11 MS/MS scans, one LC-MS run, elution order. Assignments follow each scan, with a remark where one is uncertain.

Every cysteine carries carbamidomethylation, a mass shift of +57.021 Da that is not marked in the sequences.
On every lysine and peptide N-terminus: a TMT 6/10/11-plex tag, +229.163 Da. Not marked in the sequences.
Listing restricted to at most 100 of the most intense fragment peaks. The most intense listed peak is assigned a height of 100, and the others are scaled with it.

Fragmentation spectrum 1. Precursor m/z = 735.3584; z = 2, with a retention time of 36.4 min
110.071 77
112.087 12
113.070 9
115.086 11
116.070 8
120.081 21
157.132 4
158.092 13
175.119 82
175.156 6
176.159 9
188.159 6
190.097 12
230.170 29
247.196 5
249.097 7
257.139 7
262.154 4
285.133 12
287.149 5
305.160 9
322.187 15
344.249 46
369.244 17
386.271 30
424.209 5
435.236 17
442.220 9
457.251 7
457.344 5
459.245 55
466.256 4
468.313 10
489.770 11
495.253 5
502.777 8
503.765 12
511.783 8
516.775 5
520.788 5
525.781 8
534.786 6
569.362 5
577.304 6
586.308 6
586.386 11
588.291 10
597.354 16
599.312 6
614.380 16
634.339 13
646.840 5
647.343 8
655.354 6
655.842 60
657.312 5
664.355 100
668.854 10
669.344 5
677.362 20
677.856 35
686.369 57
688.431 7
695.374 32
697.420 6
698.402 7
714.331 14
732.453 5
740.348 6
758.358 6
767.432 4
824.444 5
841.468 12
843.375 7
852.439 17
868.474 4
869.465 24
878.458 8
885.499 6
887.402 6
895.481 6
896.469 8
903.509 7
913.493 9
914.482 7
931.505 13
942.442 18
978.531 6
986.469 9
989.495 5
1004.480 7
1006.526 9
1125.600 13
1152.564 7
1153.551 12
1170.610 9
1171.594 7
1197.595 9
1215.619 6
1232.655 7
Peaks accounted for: 175.12 y1 +R, 322.19 y2 +F, 459.25 y3 +H, 588.29 y4 +E, 386.27 b1 +R, 614.38 b3 +VE, 158.09 y1-NH3, 305.16 y2-NH3, 442.22 y3-NH3, 657.31 y5-H3PO4, 758.36 y6-H3PO4, 887.40 y7-H3PO4, 986.47 y8-H3PO4, 468.31 b2-NH3, 597.35 b3-NH3, 697.42 b4-H2O, 698.40 b4-NH3, 913.49 b6-H3PO4, 457.25 b6-H3PO4^2, 525.78 b7-H3PO4^2, 599.31 b8-H3PO4^2, 457.34 a2, 586.39 a3, 686.37 prec-H3PO4^2, 110.07 H immonium, 112.09 R-NH3 immonium, 120.08 F immonium, 230.17 cleaved tag
Sequences that fit:
#1 RVETS[Phospho]EHFR: highly likely
Monoisotopic mass: 1468.7027 Da

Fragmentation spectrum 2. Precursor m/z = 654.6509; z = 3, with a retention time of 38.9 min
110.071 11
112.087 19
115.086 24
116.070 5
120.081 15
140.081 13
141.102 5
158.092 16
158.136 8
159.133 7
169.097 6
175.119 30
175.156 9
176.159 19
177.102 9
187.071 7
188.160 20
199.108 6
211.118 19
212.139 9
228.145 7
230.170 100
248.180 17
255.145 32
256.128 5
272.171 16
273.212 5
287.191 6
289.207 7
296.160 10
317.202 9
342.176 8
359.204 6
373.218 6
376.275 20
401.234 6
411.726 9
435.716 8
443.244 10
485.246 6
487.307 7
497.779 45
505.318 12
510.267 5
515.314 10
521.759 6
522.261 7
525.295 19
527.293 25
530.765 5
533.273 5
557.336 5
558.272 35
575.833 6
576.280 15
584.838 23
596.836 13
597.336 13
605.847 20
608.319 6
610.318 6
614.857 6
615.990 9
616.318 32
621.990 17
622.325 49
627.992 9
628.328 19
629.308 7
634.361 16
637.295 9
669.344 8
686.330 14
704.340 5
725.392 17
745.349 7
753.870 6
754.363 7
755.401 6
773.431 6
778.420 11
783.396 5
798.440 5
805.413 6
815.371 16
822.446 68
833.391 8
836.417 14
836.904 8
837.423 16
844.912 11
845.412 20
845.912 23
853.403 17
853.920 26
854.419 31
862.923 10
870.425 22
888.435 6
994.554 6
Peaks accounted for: 175.12 y1 +R, 272.17 y2 +P, 359.20 y3 +S, 527.29 y5 +PA, 725.39 y7 +PT, 822.45 y8 +P, 411.73 y8^2, 525.30 y10^2 +AR, 317.20 b1 +S, 158.09 y1-NH3, 255.15 y2-NH3, 342.18 y3-NH3, 510.27 y5-NH3, 805.41 y8-NH3, 443.24 b3-H3PO4, 558.27 b4-H3PO4, 629.31 b5-H3PO4, 686.33 b6-H3PO4, 815.37 b7-H3PO4, 521.76 b9-H3PO4^2, 289.21 a1, 621.99 prec-H3PO4^3, 256.13 internal-PAS, 296.16 internal-PPT, 112.09 R-NH3 immonium, 230.17 cleaved tag, 522.26 b9-H3PO4^2 isotope
Sequences that fit:
#1 SGS[Phospho]DAGEARPPTPASPR: highly likely
#2 S[Phospho]GSDAGEARPPTPASPR: less likely
The doubt is over which residue is modified.
Monoisotopic mass: 1960.9207 Da

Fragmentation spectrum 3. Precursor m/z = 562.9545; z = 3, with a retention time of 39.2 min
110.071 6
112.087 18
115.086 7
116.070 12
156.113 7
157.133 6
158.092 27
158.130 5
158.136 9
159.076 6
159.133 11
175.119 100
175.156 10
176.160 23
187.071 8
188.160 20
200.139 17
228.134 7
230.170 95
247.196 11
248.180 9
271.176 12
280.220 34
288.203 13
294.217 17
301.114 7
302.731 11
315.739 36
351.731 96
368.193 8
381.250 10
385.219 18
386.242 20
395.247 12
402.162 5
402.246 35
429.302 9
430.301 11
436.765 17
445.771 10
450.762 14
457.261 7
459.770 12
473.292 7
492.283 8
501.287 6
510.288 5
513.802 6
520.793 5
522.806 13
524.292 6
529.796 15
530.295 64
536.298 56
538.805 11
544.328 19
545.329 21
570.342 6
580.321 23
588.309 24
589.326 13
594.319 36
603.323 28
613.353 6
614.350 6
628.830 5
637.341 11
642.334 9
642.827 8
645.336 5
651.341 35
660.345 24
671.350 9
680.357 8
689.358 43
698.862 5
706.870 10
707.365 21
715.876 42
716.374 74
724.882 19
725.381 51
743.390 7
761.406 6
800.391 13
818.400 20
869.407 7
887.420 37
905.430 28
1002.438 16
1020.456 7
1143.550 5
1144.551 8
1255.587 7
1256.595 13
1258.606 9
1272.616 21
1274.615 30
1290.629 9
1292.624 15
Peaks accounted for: 175.12 y1 +R, 288.20 y2 +I, 402.25 y3 +N, 588.31 y5 +GE, 689.36 y6 +T, 818.40 y7 +E, 294.22 b1^2 +K, 351.73 b2^2 +D, 158.09 y1-NH3, 271.18 y2-NH3, 385.22 y3-NH3, 671.35 y6-H2O, 800.39 y7-H2O, 887.42 y8-H3PO4, 386.24 b3-H3PO4^2, 450.76 b4-H3PO4^2, 501.29 b5-H3PO4^2, 529.80 b6-H3PO4^2, 594.32 b7-H3PO4^2, 651.34 b8-H3PO4^2, 530.30 prec-H3PO4^3, 301.11 internal-GEN, 402.16 internal-TGEN, 112.09 R-NH3 immonium, 230.17 cleaved tag
Sequences that fit:
#1 KDS[Phospho]ETGENIR: almost certain
Monoisotopic mass: 1685.8391 Da

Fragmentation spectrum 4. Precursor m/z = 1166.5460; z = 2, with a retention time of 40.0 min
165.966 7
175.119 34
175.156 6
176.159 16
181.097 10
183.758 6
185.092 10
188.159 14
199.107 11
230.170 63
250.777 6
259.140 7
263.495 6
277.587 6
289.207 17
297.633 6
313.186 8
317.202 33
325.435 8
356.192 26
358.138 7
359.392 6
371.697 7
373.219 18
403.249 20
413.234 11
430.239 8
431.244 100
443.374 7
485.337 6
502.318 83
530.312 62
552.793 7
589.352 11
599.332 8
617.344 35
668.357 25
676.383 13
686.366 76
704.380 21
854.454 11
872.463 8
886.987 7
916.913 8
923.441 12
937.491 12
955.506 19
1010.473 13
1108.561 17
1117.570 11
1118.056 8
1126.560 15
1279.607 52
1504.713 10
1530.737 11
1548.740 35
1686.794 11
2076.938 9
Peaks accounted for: 175.12 y1 +R, 373.22 y3 +PT, 923.44 y9, 1010.47 y10 +S, 1279.61 y13 +PTA, 317.20 b1 +S, 431.24 b2 +N, 530.31 b3 +V, 617.34 b4 +S, 704.38 b5 +S, 872.46 b7 +PA, 259.14 y2-NH3, 356.19 y3-NH3, 1530.74 y16-H3PO4, 413.23 b2-H2O, 599.33 b4-H2O, 686.37 b5-H2O, 854.45 b7-H2O, 955.51 b8-H3PO4, 289.21 a1, 403.25 a2, 502.32 a3, 589.35 a4, 676.38 a5, 181.10 internal-PT-H2O, 185.09 internal-SP, 199.11 internal-PT, 230.17 cleaved tag
Sequences that fit:
#1 SNVSSPAT[Phospho]PTASSSSSTTPTR: highly likely
#2 SNVSS[Phospho]PATPTASSSSSTTPTR: less likely
The doubt is over which residue is modified.
Monoisotopic mass: 2331.0794 Da | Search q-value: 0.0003

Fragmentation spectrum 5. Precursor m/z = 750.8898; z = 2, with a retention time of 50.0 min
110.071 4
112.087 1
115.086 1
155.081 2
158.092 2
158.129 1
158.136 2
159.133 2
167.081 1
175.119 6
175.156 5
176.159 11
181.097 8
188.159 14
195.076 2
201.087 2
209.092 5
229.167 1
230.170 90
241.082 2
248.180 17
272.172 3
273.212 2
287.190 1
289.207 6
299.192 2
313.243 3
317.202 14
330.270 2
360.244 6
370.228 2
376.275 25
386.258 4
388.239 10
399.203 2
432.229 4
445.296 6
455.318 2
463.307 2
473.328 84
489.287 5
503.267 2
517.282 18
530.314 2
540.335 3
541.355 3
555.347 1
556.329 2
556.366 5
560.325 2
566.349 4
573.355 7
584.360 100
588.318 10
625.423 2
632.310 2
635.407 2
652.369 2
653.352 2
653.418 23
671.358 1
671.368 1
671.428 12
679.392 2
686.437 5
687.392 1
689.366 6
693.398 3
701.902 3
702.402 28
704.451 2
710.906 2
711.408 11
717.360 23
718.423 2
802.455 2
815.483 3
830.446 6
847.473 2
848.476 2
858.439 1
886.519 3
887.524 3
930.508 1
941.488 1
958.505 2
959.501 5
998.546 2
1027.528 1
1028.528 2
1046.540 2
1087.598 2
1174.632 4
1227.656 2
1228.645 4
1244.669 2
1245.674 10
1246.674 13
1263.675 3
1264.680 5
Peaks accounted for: 376.28 y1 +K, 317.20 b1 +S, 388.24 b2 +A, 517.28 b3 +E, 588.32 b4 +A, 717.36 b5 +E, 830.45 b6 +L, 958.51 b7 +Q, 445.30 y2-H3PO4, 573.36 y3-H3PO4, 686.44 y4-H3PO4, 815.48 y5-H3PO4, 886.52 y6-H3PO4, 370.23 b2-H2O, 1027.53 b8-H3PO4, 289.21 a1, 360.24 a2, 489.29 a3, 560.33 a4, 689.37 a5, 802.46 a6, 930.51 a7, 701.90 prec-H3PO4^2, 230.17 cleaved tag, 887.52 y6-H3PO4 isotope
Sequences that fit:
#1 SAEAELQS[Phospho]K: almost certain
Monoisotopic mass: 1499.7638 Da | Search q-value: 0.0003

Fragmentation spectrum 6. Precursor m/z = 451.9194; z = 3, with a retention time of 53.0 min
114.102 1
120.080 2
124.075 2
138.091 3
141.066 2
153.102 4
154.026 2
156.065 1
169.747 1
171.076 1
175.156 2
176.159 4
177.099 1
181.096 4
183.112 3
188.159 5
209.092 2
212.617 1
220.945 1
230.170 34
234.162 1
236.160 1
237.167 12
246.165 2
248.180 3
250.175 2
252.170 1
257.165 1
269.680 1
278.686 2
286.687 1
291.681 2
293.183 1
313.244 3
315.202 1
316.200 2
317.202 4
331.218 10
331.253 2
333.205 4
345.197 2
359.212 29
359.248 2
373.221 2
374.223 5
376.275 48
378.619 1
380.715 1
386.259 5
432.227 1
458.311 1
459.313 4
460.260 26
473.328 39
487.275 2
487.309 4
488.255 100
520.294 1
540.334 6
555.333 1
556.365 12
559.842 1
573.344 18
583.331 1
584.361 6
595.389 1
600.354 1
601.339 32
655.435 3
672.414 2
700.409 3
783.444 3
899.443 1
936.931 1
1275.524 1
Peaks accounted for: 376.28 y1 +K, 473.33 y2 +P, 237.17 y2^2, 359.21 b1 +E, 488.26 b2 +E, 601.34 b3 +I, 700.41 b4 +V, 359.25 y1-NH3, 556.37 y3-H3PO4, 278.69 y3-H3PO4^2, 655.44 y4-H3PO4, 583.33 b3-H2O, 783.44 b5-H3PO4, 331.22 a1, 460.26 a2, 573.34 a3, 672.41 a4, 230.17 cleaved tag
Sequences that fit:
#1 EEIVT[Phospho]PK: almost certain
Monoisotopic mass: 1352.7358 Da | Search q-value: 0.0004

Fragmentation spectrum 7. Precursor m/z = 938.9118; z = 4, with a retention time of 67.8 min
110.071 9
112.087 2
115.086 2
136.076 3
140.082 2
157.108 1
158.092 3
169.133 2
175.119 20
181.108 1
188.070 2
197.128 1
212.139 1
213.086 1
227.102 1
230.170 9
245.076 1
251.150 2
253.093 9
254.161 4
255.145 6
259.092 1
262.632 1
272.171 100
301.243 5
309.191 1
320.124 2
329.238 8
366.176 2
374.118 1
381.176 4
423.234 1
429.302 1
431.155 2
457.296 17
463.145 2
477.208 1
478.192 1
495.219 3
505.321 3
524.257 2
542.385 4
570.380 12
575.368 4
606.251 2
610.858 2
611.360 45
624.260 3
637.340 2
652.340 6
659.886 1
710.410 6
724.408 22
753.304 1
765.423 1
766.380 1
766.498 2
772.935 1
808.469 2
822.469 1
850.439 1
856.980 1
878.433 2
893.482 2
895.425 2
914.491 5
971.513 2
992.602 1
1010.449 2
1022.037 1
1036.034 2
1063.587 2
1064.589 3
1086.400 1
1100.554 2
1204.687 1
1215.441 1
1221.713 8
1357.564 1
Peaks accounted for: 175.12 y1 +R, 272.17 y2 +P, 524.26 y4 +HD, 262.63 y4^2, 637.34 y5 +I, 766.38 y6 +E, 895.43 y7 +E, 1010.45 y8 +D, 329.24 b1 +V, 457.30 b2 +Q, 570.38 b3 +I, 766.50 b5 +PV, 505.32 b7^2 +SR, 1221.71 b9 +PD, 611.36 b9^2, 659.89 b10^2 +P, 724.41 b11^2 +E, 772.94 b12^2 +P, 822.47 b13^2 +V, 157.11 y1-H2O, 158.09 y1-NH3, 254.16 y2-H2O, 255.15 y2-NH3, 1357.56 y11-H3PO4, 992.60 b7-NH3, 1204.69 b9-NH3, 856.98 b14-H3PO4^2, 914.49 b15-H3PO4^2, 971.51 b16-H3PO4^2, 1036.03 b17-H3PO4^2, 1100.55 b18-H3PO4^2, 301.24 a1, 429.30 a2, 542.39 a3, 169.13 internal-PV-CO, 197.13 internal-PV, 213.09 internal-PD, 227.10 internal-PE, 245.08 internal-ED, 251.15 internal-IH, 253.09 internal-HD, 259.09 internal-EE, 366.18 internal-IHD, 374.12 internal-EED, 495.22 internal-EIHD, 652.34 internal-PVSRPD, 110.07 H immonium, 112.09 R-NH3 immonium, 136.08 Y immonium, 230.17 cleaved tag
Sequences that fit:
#1 VQIPVSRPDPEPVS[Phospho]DNEEDS[Phospho]YDEEIHDPR: more likely than not
#2 VQIPVSRPDPEPVS[Phospho]DNEEDSY[Phospho]DEEIHDPR: less likely
The doubt is over which residue is modified.

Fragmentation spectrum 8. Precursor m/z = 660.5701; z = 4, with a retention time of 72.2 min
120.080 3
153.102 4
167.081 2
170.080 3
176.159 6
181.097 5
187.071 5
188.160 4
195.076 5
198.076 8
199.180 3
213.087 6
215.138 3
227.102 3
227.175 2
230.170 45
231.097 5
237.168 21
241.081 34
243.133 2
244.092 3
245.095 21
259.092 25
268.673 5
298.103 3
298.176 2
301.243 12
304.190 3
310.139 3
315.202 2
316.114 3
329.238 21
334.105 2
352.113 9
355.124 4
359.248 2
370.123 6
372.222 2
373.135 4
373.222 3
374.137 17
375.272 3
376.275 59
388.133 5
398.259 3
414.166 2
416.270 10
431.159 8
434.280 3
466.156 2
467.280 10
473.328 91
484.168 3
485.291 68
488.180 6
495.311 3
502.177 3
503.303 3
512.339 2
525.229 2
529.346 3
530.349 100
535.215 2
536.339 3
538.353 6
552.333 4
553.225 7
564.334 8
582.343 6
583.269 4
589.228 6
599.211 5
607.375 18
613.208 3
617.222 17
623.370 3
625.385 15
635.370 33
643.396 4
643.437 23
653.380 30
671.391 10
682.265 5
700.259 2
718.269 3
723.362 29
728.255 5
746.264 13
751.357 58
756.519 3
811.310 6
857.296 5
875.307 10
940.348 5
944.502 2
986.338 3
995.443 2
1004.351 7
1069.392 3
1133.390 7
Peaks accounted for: 376.28 y1 +K, 473.33 y2 +P, 237.17 y2^2, 530.35 y3 +G, 643.44 y4 +L, 756.52 y5 +L, 329.24 b1 +V, 416.27 b2 +S, 583.27 b3 +S[Phospho], 751.36 b5 +PA, 995.44 b7 +PM[Oxidation], 359.25 y1-NH3, 512.34 y3-H2O, 434.28 y6-H2O^2, 398.26 b2-H2O, 485.29 b3-H3PO4, 582.34 b4-H3PO4, 653.38 b5-H3PO4, 301.24 a1, 723.36 a5, 187.07 internal-EG, 199.18 internal-LL-CO, 215.14 internal-EL-CO, 227.18 internal-LL, 231.10 internal-EE-CO, 241.08 internal-EE-H2O, 243.13 internal-EL, 244.09 internal-EGG, 245.10 internal-PM[Oxidation], 259.09 internal-EE, 298.10 internal-GEE-H2O, 316.11 internal-GEE, 334.11 internal-M[Oxidation]EG, 370.12 internal-EEE-H2O, 373.14 internal-EGGE, 374.14 internal-PM[Oxidation]E, 388.13 internal-EEE, 431.16 internal-PM[Oxidation]EG, 488.18 internal-PM[Oxidation]EGG, 617.22 internal-PM[Oxidation]EGGE, 230.17 cleaved tag
Sequences that fit:
#1 VSS[Phospho]PAPM[Oxidation]EGGEEEEELLGPK: almost certain
Monoisotopic mass: 2638.2491 Da | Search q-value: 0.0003

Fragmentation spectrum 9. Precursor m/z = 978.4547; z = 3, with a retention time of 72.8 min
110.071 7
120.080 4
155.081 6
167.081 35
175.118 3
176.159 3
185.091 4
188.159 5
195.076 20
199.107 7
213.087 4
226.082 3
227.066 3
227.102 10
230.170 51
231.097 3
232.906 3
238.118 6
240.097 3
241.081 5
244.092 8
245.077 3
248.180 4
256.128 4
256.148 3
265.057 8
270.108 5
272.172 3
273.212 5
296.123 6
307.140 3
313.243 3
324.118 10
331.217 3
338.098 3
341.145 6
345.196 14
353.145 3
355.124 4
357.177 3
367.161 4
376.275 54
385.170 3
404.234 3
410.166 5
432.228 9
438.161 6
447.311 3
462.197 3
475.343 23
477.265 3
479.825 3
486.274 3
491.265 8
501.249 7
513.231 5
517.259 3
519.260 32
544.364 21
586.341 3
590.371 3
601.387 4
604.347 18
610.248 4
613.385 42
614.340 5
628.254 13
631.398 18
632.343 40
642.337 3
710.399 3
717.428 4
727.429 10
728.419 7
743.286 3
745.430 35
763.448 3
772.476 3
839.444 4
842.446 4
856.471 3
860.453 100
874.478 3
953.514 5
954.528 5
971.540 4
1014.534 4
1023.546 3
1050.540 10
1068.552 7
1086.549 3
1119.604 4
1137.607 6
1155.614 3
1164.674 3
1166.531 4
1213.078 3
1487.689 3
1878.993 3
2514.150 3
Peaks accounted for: 376.28 y1 +K, 475.34 y2 +V, 642.34 y3 +S[Phospho], 345.20 b1 +D, 432.23 b2 +S, 519.26 b3 +S, 632.34 b4 +I, 745.43 b5 +I, 860.45 b6 +D, 1014.53 b8 +PG, 1487.69 b12, 544.36 y3-H3PO4, 631.40 y4-H3PO4, 874.48 y6-H3PO4, 971.54 y7-H3PO4, 486.27 y7-H3PO4^2, 610.25 y8-NH3^2, 501.25 b3-H2O, 842.45 b6-H2O, 404.23 a2, 491.27 a3, 604.35 a4, 717.43 a5, 155.08 internal-PG, 185.09 internal-DP-CO, 199.11 internal-PE-CO, 213.09 internal-DP, 227.10 internal-PE, 231.10 internal-TE, 238.12 internal-PGT-H2O, 244.09 internal-QD, 256.13 internal-PGT, 265.06 internal-PS[Phospho], 270.11 internal-DPG, 341.15 internal-PEN, 357.18 internal-QDL, 385.17 internal-PGTE, 513.23 internal-PGTEQ, 628.25 internal-PGTEQD, 230.17 cleaved tag
Sequences that fit:
#1 DSSIIDPGTEQDLPS[Phospho]PENSS[Phospho]VK: about even
#2 DSSIIDPGT[Phospho]EQDLPSPENSS[Phospho]VK: less likely
The doubt is over which residue is modified.

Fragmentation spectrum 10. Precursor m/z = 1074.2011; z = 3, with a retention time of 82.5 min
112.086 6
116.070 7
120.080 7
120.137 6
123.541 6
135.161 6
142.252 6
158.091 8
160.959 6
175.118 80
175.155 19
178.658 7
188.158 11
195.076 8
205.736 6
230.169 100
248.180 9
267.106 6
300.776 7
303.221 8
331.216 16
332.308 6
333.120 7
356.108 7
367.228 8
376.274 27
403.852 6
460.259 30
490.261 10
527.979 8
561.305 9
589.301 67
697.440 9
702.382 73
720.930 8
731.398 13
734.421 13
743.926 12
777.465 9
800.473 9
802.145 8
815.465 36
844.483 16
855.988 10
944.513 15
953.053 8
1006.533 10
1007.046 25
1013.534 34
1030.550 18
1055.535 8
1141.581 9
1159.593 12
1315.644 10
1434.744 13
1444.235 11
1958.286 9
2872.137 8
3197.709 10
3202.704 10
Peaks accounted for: 175.12 y1 +R, 490.26 y4 +TVD, 731.40 y6 +IQ, 844.48 y7 +I, 1030.55 y9 +GE, 1159.59 y10 +E, 1055.54 y16^2, 331.22 b1 +T, 460.26 b2 +E, 589.30 b3 +E, 702.38 b4 +L, 815.47 b5 +I, 944.51 b6 +E, 158.09 y1-NH3, 1141.58 y10-H2O, 1315.64 y12-H3PO4, 1006.53 y16-H3PO4^2, 1013.53 b7-H3PO4, 734.42 b9-H3PO4^2, 303.22 a1, 561.31 a3, 697.44 internal-PKLE, 112.09 R-NH3 immonium, 230.17 cleaved tag
Sequences that fit:
#1 TEELIES[Phospho]PKLESS[Phospho]EGEIIQTVDR: about even
#2 TEELIES[Phospho]PKLES[Phospho]SEGEIIQTVDR: less likely
The doubt is over which residue is modified.

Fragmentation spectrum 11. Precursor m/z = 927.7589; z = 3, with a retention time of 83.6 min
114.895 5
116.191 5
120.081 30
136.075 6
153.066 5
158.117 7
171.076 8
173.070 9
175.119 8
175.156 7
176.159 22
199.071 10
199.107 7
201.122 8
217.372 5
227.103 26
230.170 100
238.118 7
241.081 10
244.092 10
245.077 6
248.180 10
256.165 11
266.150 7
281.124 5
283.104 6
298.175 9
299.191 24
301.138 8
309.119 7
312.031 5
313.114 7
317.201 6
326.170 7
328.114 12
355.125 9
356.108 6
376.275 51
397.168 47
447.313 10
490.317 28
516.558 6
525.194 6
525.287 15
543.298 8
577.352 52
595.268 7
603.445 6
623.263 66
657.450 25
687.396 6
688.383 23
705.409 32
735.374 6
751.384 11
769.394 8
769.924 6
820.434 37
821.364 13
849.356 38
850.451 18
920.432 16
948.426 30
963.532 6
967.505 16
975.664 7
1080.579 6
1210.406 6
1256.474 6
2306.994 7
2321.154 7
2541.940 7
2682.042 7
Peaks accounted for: 376.28 y1 +K, 490.32 y2 +N, 577.35 y3 +S, 705.41 y4 +Q, 820.43 y5 +D, 967.51 y6 +F, 1080.58 y7 +L, 397.17 b1 +S[Phospho], 623.26 b3 +PE, 849.36 b5 +PE, 948.43 b6 +V, 687.40 y4-H2O, 688.38 y4-NH3, 525.29 b3-H3PO4, 751.38 b5-H3PO4, 850.45 b6-H3PO4, 963.53 b7-H3PO4, 595.27 a3, 821.36 a5, 920.43 a6, 199.11 internal-PE-CO, 227.10 internal-PE, 244.09 internal-DQ, 245.08 internal-ED, 326.17 internal-PEV, 120.08 F immonium, 230.17 cleaved tag
Sequences that fit:
#1 S[Phospho]PEPEVLS[Phospho]TQEDLFDQSNK: more likely than not
#2 S[Phospho]PEPEVLST[Phospho]QEDLFDQSNK: less likely
The doubt is over which residue is modified.

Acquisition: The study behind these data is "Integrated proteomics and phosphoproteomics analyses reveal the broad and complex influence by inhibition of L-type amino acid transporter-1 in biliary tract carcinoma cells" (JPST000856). This sample is of Homo sapiens origin. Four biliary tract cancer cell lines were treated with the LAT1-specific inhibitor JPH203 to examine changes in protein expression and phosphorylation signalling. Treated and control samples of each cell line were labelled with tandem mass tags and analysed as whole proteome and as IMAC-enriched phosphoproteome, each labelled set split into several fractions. Sample details: strain: KKU-213; material: biliary tract cancer cells; extract: IMAC phosphopeptide enrichment. Protein cleavage by trypsin. The peptides were measured on Q Exactive.